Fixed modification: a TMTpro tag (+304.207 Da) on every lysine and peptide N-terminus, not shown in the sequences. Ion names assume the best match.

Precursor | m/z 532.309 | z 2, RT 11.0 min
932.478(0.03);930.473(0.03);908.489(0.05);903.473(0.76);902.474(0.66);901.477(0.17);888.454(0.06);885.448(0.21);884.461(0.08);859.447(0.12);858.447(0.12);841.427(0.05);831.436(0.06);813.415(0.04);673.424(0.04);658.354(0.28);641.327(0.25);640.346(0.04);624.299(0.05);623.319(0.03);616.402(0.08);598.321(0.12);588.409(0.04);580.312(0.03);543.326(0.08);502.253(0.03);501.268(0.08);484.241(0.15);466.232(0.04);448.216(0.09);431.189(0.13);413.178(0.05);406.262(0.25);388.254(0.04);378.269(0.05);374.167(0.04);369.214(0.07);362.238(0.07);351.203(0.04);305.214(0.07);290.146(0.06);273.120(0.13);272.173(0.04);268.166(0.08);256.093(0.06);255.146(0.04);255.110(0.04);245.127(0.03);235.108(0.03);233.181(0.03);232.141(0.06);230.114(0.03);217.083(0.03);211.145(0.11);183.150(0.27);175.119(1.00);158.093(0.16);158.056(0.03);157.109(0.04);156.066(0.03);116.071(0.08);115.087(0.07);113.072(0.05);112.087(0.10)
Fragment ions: y1 +R 175.119 | y2 +D 290.146 | y4 +GT 448.216 | y6 +PI 658.354 | b1 +T 406.262 | b3 +PI 616.402 | b4 +G 673.424 | y1-H2O 157.109 | y1-NH3 158.093 | y2-NH3 273.120 | y3-NH3 374.167 | y4-NH3 431.189 | y6-H2O 640.346 | y6-NH3 641.327 | a1 378.269 | a3 588.409 | internal PIG 268.166 | internal PIGT 369.214 | internal PIGTD 484.241 | immonium R-NH3 112.087 | cleaved tag 305.214
Interpretation: TPIGTDR (98%)
Elemental formula: C39[13C]7H79N11[15N]2O15; Matched intensity: 43%; Bond coverage: 5 of 6; Organism: Mus musculus; Observed mass: 1062.603 Da; Stretches of unproven order: P2-I3

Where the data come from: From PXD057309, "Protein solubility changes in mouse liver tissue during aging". Sample species: Mus musculus. Experimental condition: run type: fraction series; material: liver; fraction: 22. Enzyme: trypsin. Peptides were fragmented with HCD and the spectra were recorded on Orbitrap Exploris 480.